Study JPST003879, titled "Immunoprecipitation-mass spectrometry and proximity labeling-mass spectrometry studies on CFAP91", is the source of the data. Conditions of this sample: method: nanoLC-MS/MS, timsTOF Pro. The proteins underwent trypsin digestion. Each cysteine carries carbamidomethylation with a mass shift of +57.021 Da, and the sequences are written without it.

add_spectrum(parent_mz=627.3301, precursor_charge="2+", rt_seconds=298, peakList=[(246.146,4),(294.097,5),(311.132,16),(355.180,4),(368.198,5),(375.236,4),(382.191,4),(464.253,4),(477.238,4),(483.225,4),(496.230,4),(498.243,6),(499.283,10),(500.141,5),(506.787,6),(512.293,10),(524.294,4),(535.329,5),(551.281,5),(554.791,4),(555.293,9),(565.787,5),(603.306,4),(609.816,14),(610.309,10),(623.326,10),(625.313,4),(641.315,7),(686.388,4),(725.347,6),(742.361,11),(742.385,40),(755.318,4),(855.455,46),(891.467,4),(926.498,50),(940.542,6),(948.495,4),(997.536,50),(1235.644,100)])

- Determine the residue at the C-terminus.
  Arginine, R.

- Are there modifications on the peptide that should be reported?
  None.

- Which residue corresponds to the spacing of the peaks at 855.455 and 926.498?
  It works out to 71.043, which fits alanine (A) (residue mass 71.037).

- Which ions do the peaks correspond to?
  b3-NH3 = 311.132, y3 = 375.236, y9++ = 499.283, b5 = 512.293, y10-NH3++ = 554.791, y5-H2O = 623.326, b7-NH3 = 725.347, b7 = 742.385, y7 = 855.455, y8 = 926.498, y9 = 997.536

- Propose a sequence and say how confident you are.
  QQAALTEHLSR - confident, 99%

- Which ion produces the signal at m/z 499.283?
  m/z 499.283 corresponds to y9++, i.e. the last 9 residues (AALTEHLSR), charge 2+.

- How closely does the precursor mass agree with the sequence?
  With a calculated m/z of 627.3335, the error comes to -5.4 ppm.

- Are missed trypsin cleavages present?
  Count: 0.